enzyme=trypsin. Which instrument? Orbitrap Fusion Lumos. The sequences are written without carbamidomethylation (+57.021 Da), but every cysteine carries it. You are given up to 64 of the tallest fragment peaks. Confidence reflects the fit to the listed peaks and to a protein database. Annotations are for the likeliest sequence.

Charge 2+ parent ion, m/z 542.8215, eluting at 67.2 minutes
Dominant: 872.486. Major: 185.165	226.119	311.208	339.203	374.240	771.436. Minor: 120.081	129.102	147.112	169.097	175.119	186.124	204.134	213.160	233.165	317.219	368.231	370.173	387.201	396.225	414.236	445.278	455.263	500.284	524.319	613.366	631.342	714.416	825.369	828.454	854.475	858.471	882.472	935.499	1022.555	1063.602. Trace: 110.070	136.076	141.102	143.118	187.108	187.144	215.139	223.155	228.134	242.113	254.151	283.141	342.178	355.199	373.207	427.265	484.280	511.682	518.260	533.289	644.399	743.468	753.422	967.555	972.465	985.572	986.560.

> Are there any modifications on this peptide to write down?
Negative.

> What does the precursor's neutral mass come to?
Multiplying (m/z − 1.00728) by 2 gives a neutral mass of 1083.628 Da.

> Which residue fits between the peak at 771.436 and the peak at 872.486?
gap=101.050; residue=threonine (T); residue mass=101.048

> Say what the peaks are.
| m/z | ion |
|---|---|
| 175.119 | y1 |
| 387.201 | y3 |
| 500.284 | y4 |
| 613.366 | y5 |
| 714.416 | y6 |
| 771.436 | y7 |
| 872.486 | y8 |
| 985.572 | y9 |
| 213.160 | b2 |
| 370.173 | y3-NH3 |
| 753.422 | y7-H2O |
| 854.475 | y8-H2O |
| 967.555 | y9-H2O |
| 484.280 | y9-H2O++ |
| 185.165 | a2 |
| 187.144 | int(LT-CO) |
| 215.139 | int(LT) |
| 373.207 | int(LTGT) |

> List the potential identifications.
VLTGTILPDR, almost certain